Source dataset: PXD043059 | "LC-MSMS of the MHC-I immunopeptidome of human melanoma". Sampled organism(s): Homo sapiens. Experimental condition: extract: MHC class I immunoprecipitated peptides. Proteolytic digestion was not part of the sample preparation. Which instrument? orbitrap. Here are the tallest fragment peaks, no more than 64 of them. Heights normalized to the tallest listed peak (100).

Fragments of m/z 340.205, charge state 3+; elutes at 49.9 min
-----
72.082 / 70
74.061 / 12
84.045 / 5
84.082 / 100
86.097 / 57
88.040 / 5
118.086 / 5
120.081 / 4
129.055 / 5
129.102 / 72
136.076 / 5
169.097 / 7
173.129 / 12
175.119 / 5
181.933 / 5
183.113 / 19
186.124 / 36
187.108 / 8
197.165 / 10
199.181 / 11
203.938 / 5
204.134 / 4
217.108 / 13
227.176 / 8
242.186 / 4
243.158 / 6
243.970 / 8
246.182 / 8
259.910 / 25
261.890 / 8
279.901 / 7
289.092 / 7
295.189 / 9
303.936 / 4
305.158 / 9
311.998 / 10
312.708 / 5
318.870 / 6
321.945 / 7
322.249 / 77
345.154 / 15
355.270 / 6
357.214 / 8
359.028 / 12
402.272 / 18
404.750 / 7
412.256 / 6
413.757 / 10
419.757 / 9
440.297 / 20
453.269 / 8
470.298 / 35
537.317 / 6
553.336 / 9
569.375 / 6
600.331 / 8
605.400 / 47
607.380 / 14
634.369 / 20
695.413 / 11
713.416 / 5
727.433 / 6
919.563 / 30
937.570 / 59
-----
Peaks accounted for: {"imm V": 72.082, "imm K-NH3": 84.082, "imm L/I": 86.097, "imm D": 88.040, "y1": 118.086, "b2": 242.186, "y2": 246.182, "precursor-CH4SO+++": 318.870, "b3": 355.270, "y4": 402.272, "b4-NH3": 453.269, "b4": 470.298, "b5-CH4SO": 553.336, "y7-CH4SO": 713.416}
Proposed peptide: KLLDM[Oxidation]VGKV
Assignment confidence: 0.99
Alternatives: n/a
Formula: C45H83N11O13S
Monoisotopic mass: 1017.5893 Da
Matched intensity: 32%
Taxon: Homo sapiens
Precursor neutral mass: 1017.593 Da
Order not shown by the fragments: K1-L2, V6-G7